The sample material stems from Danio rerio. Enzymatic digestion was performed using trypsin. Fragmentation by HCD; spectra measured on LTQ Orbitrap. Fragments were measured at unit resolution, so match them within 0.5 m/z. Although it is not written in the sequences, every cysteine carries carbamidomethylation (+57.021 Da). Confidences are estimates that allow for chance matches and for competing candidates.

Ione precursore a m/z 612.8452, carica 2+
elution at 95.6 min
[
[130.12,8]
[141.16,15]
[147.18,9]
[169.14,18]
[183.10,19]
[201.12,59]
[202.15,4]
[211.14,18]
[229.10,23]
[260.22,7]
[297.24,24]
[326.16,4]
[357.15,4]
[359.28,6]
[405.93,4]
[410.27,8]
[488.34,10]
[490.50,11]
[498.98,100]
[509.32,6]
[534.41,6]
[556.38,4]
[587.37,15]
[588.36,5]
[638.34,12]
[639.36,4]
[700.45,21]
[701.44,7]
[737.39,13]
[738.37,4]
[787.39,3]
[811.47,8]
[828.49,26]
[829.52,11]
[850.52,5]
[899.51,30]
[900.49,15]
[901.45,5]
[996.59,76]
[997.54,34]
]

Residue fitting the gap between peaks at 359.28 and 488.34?
Subtraction gives 129.06, which matches the residue mass of glutamate (E) (129.04).

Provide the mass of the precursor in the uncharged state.
1223.676 Da, where the mass equals 2 times (m/z − 1.00728).

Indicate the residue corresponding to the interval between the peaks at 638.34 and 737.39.
Peak-to-peak difference 99.05; matches valine (V), residue mass 99.07.

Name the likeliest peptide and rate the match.
[Acetyl]-DAPAQIVEVLK
Assignment confidence: high

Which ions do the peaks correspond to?
130.12 is a1 or y1-NH3, 147.18 is y1, 201.12 is a2, 211.14 is b2-H2O, 229.10 is b2, 260.22 is y2, 326.16 is b3, 359.28 is y3, 405.93 is y7-H2O^2, 488.34 is y4, 498.98 is y9^2, 534.41 is y10^2, 587.37 is y5, 588.36 is y5 13C, 638.34 is b6, 639.36 is b6 13C, 700.45 is y6, 701.44 is y6 13C, 737.39 is b7, 738.37 is b7 13C, 811.47 is y7-NH3, 828.49 is y7, 829.52 is y7 13C, 899.51 is y8, 900.49 is y8 13C, 996.59 is y9, 997.54 is y9 13C

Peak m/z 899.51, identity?
m/z 899.51: y8, the last 8 residues (AQIVEVLK), charge 1+.

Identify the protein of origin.
Vitellogenin 6 precursor (vtg6, A0A8M1NG90), residues 316 to 326 (shared; other genes: 3).